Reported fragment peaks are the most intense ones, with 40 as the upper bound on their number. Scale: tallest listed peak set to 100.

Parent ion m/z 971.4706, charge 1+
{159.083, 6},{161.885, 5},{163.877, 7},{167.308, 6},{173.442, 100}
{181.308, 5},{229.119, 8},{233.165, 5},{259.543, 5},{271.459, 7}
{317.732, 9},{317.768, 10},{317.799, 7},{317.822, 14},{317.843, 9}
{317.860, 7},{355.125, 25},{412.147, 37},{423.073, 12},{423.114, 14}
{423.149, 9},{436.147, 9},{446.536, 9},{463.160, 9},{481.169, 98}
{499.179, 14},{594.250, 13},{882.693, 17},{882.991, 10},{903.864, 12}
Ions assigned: [(355.125, "b3"), (412.147, "b4"), (499.179, "b5"), (481.169, "b5-H2O"), (594.250, "b6-H2O")]
Call: (-17.03)-QENGSLVEI (confidence 90%)
Mods: cyclisation to pyroglutamate on the N-terminus
Calculated mass: 970.4607 Da
Error: +2.7 ppm
Matched intensity: 38%
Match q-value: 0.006
Residues whose order the peaks leave open: Q1-N3, L6-I9

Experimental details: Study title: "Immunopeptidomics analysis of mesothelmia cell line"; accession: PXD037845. The specimen is from Homo sapiens. Note that the peptides were measured with no protease digestion. Mass spectrometer: Orbitrap Fusion.